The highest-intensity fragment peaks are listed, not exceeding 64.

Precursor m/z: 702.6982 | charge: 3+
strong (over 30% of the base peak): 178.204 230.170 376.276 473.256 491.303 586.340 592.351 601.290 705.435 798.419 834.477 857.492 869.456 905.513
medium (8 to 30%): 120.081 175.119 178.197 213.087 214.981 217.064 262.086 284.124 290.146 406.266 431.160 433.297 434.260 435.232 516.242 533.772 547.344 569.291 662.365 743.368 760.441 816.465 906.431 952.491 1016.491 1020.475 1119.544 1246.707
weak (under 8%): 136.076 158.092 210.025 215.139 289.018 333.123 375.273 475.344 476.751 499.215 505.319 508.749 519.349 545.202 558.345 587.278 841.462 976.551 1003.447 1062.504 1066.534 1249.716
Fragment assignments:
y1 +K[+229.1629]: 376.276
y2 +D: 491.303
y3 +T: 592.351
y4 +I: 705.435
y5 +E: 834.477
y6 +A: 905.513
y7 +A: 976.551
b2 +[+229.1629]-QD: 473.256
b3 +L: 586.340
b5 +PN[+0.9840]: 798.419
b6 +A: 869.456
b7 +M[+15.9949]: 1016.491
y5-18: 816.465
b7-64: 952.491
b8-64: 1066.534
a3: 558.345
a6: 841.462
PN[+0.9840] internal: 213.087
IT internal: 215.139
M[+15.9949]N internal: 262.086
PN[+0.9840]A internal: 284.124
AM[+15.9949]N internal: 333.123
PN[+0.9840]AM[+15.9949] internal: 431.160
PN[+0.9840]AM[+15.9949]N internal: 545.202
intact tag: 230.170
Likeliest peptide: [+229.1629]-QDLPN[+0.9840]AM[+15.9949]NAAEITDK[+229.1629]
ID confidence: secure, 98%
PTMs: a TMT 6/10/11-plex tag on the N-terminus, deamidation on N5, oxidation on M7 and a TMT 6/10/11-plex tag on K15; Molecular formula: C83[13C]8H150N20[15N]2O32S; Monoisotopic mass: 2105.0716 Da; Precursor error: +0.5 ppm; Share of listed intensity explained: 61%; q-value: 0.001; Order not shown by the fragments: Q1-D2, P4-N5

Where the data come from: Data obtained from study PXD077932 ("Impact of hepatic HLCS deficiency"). Organism(s): Mus musculus. The peptides result from digestion with trypsin. Mass spectrometer Orbitrap Fusion Lumos, fragmentation HCD.